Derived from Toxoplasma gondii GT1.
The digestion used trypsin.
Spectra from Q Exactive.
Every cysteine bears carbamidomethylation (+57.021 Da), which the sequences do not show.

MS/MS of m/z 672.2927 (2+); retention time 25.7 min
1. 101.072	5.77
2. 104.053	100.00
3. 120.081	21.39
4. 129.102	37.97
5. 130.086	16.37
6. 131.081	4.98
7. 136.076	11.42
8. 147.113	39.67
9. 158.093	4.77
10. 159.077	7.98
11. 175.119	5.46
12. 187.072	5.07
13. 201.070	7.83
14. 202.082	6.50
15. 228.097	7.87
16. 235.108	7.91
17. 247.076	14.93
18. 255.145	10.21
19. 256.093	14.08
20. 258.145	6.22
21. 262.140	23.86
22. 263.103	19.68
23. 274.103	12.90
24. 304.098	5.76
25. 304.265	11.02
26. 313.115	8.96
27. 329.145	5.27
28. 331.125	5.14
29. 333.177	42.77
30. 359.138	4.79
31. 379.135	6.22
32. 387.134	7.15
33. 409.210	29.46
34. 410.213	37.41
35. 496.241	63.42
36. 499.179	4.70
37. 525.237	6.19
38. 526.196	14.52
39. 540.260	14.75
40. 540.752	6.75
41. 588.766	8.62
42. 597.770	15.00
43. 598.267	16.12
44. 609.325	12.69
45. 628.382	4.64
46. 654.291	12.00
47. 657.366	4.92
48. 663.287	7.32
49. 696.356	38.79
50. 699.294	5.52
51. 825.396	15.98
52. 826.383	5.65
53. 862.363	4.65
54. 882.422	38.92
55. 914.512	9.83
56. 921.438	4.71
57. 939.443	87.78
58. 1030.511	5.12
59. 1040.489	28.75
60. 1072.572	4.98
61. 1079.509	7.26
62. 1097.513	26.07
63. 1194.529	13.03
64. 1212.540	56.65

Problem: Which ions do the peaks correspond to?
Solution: immonium M = 104.053, y1-H2O = 129.102, y1-NH3 = 130.086, internal GT-CO = 131.081, immonium Y = 136.076, y1 = 147.113, internal GT = 159.077, internal GE = 187.072, b2 = 247.076, internal N[+0.9840]GT-H2O = 256.093, y2-H2O = 258.145, internal N[+0.9840]GT = 274.103, b3 = 304.098, internal N[+0.9840]GTG = 331.125, y3 = 333.177, b4-H2O = 387.134, y4 = 496.241, y11-H2O++ = 540.260, y11-NH3++ = 540.752, y12-H2O++ = 597.770, y12-H2O++ 13C = 598.267, y5 = 609.325, prec-H2O++ = 663.287, y6 = 696.356, y7 = 825.396, y8 = 882.422, y9-H2O = 921.438, y9 = 939.443, y10 = 1040.489, y11-H2O = 1079.509, y11 = 1097.513, y12-H2O = 1194.529, y12 = 1212.540

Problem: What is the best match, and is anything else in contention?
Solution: MN[+0.9840]GTGGESIYGEK
Confidence: 0.99

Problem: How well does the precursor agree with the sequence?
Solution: The theoretical value, m/z 672.2928, yields a relative error of -0.2 ppm.

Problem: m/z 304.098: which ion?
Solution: m/z 304.098 is assigned as b3, that is, the first 3 residues (MNG), charge 1+.

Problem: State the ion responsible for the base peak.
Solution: The peak at m/z 104.053 comes from immonium M, that is, the immonium ion of methionine.